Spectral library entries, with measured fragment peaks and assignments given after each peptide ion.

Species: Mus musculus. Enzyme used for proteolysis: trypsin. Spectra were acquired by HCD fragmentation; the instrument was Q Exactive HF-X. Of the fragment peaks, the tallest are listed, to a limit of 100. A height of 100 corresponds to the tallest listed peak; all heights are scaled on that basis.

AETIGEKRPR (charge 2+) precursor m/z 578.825
84.045	4	imm. E-H2O
84.082	7	imm. K-NH3
86.097	5	imm. L/I
112.087	12	imm. R-NH3
129.103	18	?
136.076	8	?
157.109	13	y1-H2O
173.092	13	a2
175.119	19	y1
201.087	26	b2
215.516	4	?
272.172	36	y2
278.688	13	?
284.125	11	b3-H2O
302.135	25	b3
303.145	8	?
355.070	5	?
356.073	5	?
371.722	8	y6++
397.209	4	b4-H2O
400.265	4	?
428.265	15	?
470.277	10	y8-NH3++
478.786	49	y8++
515.749	100	?
570.315	57	p-NH3++
601.287	3	b6
668.401	2	?
682.403	2	?
685.413	3	y5
690.382	3	?
693.300	1	?
707.368	1	?
711.348	2	?
725.406	14	y6-NH3
742.440	18	y6
800.465	3	?
838.494	3	y7-NH3
839.415	5	?
855.517	4	y7
856.369	3	?
885.489	8	b8
939.538	2	y8-NH3
956.564	5	y8
982.541	2	b9
1000.545	9	?
1024.407	3	?
P(correct): 0.98

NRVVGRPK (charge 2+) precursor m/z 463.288
70.066	14	imm. P
72.082	6	imm. V
84.082	21	imm. K-NH3
86.097	13	?
87.056	13	a1
88.040	7	?
110.072	8	?
112.088	8	imm. R-NH3
129.103	21	y1-H2O
147.113	7	y1
173.129	8	?
175.120	21	?
215.321	4	?
226.155	3	y2-H2O
237.098	3	?
244.167	9	y2
254.126	12	b2-NH3
271.151	7	b2
337.191	24	?
341.710	24	b6++
378.200	16	?
378.534	11	?
399.242	100	?
454.777	67	p-NH3++
534.599	5	?
535.265	3	?
556.359	5	y5
573.271	5	?
574.256	4	?
588.258	3	?
640.400	2	?
655.427	10	y6
656.442	2	?
665.387	3	b6-NH3
682.414	2	b6
683.428	2	?
716.305	3	?
812.459	1	?
P(correct): 0.98